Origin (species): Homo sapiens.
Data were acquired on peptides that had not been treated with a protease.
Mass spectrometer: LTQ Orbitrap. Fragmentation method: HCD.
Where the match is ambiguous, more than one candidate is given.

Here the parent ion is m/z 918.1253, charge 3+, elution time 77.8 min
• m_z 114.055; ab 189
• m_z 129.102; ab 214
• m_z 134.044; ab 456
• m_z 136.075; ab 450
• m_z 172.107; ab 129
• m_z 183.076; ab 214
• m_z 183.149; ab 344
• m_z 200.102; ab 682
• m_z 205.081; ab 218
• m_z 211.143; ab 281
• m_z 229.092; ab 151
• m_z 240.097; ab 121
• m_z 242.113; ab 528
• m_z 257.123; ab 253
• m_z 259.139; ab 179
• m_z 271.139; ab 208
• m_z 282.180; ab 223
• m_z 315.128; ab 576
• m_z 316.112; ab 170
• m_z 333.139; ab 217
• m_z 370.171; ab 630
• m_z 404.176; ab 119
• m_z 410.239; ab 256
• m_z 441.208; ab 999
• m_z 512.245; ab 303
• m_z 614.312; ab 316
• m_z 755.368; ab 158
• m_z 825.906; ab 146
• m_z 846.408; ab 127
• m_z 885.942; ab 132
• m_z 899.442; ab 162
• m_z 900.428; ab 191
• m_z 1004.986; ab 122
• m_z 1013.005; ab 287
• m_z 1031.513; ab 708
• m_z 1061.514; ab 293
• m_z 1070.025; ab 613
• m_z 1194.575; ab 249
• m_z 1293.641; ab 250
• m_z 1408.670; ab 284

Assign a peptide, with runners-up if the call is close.
- [+42.0106]-AQQAADKYLYVDKNFINNPLAQAD - very high

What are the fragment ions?
- y1+, 134.044
- y2+, 205.081
- y3+, 333.139
- y4+, 404.176
- y6+, 614.312
- b1+, 114.055
- b2+, 242.113
- b3+, 370.171
- b4+, 441.208
- b5+, 512.245
- b7+, 755.368
- b9+, 1031.513
- b10+, 1194.575
- b11+, 1293.641
- b12+, 1408.670
- b14++, 825.906
- b15++, 899.442
- b17++, 1013.005
- b18++, 1070.025
- y3-H2O+, 315.128
- y3-NH3+, 316.112
- b18-NH3++, 1061.514
- QA-CO internal, 172.107
- PL-CO internal, 183.149
- QA internal, 200.102
- PL internal, 211.143
- NN internal, 229.092
- QQ internal, 257.123
- QAA internal, 271.139
- PLA internal, 282.180
- PLAQ internal, 410.239
- imm Y, 136.075

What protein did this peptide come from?
Myosin-9 (MYH9, P35579), residues 2 to 25.

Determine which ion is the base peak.
The peak at m/z 441.208 is assigned to b4+, which represents the first 4 residues (AQQA), charge 1+.

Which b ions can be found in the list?
b1, b2, b3, b4, b5, b7, b9, b10, b11, b12, b14, b15, b17 and b18.

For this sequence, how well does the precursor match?
Error +1.3 ppm vs. calculated m/z 918.1241.